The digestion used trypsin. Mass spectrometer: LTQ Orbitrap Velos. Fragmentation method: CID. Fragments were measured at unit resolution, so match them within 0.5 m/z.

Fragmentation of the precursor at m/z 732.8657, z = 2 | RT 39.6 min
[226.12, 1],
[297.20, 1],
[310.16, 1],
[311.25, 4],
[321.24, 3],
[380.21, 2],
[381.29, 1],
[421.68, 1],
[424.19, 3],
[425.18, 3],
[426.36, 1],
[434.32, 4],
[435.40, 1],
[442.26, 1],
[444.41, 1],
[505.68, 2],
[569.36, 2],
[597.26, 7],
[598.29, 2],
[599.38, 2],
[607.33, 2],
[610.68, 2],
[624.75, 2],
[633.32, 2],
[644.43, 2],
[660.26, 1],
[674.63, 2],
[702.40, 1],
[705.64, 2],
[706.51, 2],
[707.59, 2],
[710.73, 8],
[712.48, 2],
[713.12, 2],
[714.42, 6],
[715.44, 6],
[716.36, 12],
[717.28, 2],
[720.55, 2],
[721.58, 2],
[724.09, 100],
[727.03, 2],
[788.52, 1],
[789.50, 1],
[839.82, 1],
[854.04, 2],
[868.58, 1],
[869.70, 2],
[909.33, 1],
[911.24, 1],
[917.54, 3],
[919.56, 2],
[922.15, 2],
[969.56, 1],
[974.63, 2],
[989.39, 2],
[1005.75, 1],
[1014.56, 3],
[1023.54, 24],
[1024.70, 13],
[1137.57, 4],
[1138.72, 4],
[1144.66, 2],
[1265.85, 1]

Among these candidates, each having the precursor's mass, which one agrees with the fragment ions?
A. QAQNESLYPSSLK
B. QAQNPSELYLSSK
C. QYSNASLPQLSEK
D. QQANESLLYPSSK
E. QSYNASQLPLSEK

Option B: QAQNPSELYLSSK. A count of matched b and y ions gives 7 for A, 13 for B, 1 for C, 6 for D and 1 for E.

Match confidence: 99%
Peaks accounted for: 311.25 is b3-NH3, 321.24 is y3, 424.19 is b4-H2O, 434.32 is y4, 435.40 is y4 isotope, 597.26 is y5, 598.29 is y5 isotope, 724.09 is parent-H2O++, 1014.56 is b9-NH3, 1023.54 is y9, 1024.70 is y9 isotope, 1137.57 is y10